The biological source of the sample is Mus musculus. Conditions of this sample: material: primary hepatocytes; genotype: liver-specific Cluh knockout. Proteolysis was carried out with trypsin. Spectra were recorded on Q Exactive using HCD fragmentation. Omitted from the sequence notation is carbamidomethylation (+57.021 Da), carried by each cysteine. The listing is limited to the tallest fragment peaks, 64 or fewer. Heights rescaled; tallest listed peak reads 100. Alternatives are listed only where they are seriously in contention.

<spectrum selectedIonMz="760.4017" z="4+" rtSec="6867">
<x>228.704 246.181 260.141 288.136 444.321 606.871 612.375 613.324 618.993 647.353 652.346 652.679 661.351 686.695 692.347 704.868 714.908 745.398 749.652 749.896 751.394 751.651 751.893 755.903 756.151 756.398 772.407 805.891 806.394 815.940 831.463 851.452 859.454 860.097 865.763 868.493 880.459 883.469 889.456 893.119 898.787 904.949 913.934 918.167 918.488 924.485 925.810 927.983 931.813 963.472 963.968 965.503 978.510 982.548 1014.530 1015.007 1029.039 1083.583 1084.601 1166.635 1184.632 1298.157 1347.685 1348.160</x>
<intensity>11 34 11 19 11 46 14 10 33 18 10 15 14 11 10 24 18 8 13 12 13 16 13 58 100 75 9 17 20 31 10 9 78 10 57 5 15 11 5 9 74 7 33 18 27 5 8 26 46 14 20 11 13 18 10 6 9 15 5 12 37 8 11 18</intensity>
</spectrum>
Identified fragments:
| m/z | ion |
|---|---|
| 246.18 | y2 |
| 444.32 | y4 |
| 606.87 | y11++ |
| 618.99 | y17+++ |
| 652.35 | b11-H2O++ |
| 652.68 | y18+++ |
| 661.35 | b11++ |
| 704.87 | b12++ |
| 714.91 | y13++ |
| 755.90 | precursor-H2O++++ |
| 756.15 | precursor-NH3++++ |
| 756.40 | precursor-NH3++++ M+1 |
| 805.89 | b14++ |
| 806.39 | b14++ M+1 |
| 815.94 | y15++ |
| 859.45 | y16++ |
| 865.76 | b23+++ |
| 883.47 | b7 |
| 898.79 | b24+++ |
| 913.93 | b16++ |
| 927.98 | y17++ |
| 931.81 | b25+++ |
| 963.47 | b17++ |
| 963.97 | b17++ M+1 |
| 965.50 | b8-NH3 |
| 978.51 | y18++ |
| 982.55 | b8 |
| 1029.04 | y19++ |
| 1083.58 | b9 |
| 1166.64 | b10-H2O |
| 1184.63 | b10 |
| 1298.16 | b23++ |
| 1347.69 | b24++ |
Top candidate: YYLRVSTVTTHSSDSEVPSRVTEVVVK (confidence 99%)
Modifications: none
Formula: C133H216N36O45
Calculated mass: 3037.5720 Da
Intensity explained: 74%
Backbone bonds with an ion: 12 of 26
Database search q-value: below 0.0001
Protein: Clusterin (Clu, Q06890)
Location: 381-407
Organism: Mus musculus
Measured neutral mass: 3037.578 Da
Order taken from the database: Y1-T7, S13-D14, S15-E16, P18-E23, V26-K27